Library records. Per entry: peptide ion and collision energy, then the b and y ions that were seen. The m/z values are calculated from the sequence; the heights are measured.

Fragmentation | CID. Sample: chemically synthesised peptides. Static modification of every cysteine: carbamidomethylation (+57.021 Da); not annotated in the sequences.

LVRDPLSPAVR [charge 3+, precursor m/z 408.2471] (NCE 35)
1. (175.119, 20) (y1)
2. (185.134, 170) (b3++)
3. (213.160, 110) (b2)
4. (221.642, 750) (y4++)
5. (242.648, 60) (b4++)
6. (265.158, 630) (y5++)
7. (274.187, 60) (y2)
8. (291.174, 30) (b5++)
9. (345.224, 180) (y3)
10. (347.716, 700) (b6++)
11. (369.261, 20) (b3)
12. (370.227, 100) (y7++)
13. (391.232, 770) (b7++)
14. (439.758, 20) (b8++)
15. (442.277, 1000) (y4)
16. (475.277, 20) (b9++)
17. (484.288, 300) (b4)
18. (505.791, 190) (y9++)
19. (529.309, 740) (y5)
20. (555.325, 80) (y10++)
21. (581.341, 80) (b5)
22. (694.425, 280) (b6)
23. (739.446, 20) (y7)
24. (781.457, 240) (b7)

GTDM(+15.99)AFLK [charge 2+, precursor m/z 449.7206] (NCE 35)
1. (147.113, 190) (y1)
2. (159.076, 130) (b2)
3. (260.197, 220) (y2)
4. (274.103, 20) (b3)
5. (370.686, 310) (y6++)
6. (407.265, 160) (y3)
7. (421.139, 220) (b4)
8. (478.302, 140) (y4)
9. (492.176, 70) (b5)
10. (625.338, 150) (y5)
11. (639.244, 210) (b6)
12. (740.365, 1000) (y6)
13. (752.328, 580) (b7)

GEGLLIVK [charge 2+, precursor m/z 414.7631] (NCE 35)
1. (147.113, 50) (y1)
2. (187.071, 320) (b2)
3. (244.093, 30) (b3)
4. (246.181, 80) (y2)
5. (357.177, 70) (b4)
6. (359.265, 70) (y3)
7. (386.252, 20) (y7++)
8. (470.261, 30) (b5)
9. (472.349, 160) (y4)
10. (583.345, 50) (b6)
11. (585.433, 40) (y5)
12. (642.455, 1000) (y6)
13. (682.413, 100) (b7)

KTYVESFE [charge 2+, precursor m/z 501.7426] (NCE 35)
1. (148.060, 90) (y1)
2. (230.150, 50) (b2)
3. (295.129, 170) (y2)
4. (354.682, 40) (b6++)
5. (382.161, 220) (y3)
6. (393.213, 60) (b3)
7. (428.216, 50) (b7++)
8. (492.282, 1000) (b4)
9. (511.203, 180) (y4)
10. (610.272, 90) (y5)
11. (621.324, 330) (b5)
12. (708.356, 180) (b6)
13. (773.335, 50) (y6)
14. (855.425, 560) (b7)
15. (874.383, 70) (y7)

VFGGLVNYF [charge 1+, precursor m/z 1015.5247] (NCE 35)
1. (304.166, 10) (b3)
2. (329.150, 20) (y2)
3. (361.187, 20) (b4)
4. (443.193, 30) (y3)
5. (474.271, 190) (b5)
6. (542.261, 70) (y4)
7. (573.340, 350) (b6)
8. (655.345, 20) (y5)
9. (687.382, 190) (b7)
10. (712.366, 30) (y6)
11. (769.388, 150) (y7)
12. (850.446, 1000) (b8)
13. (916.456, 40) (y8)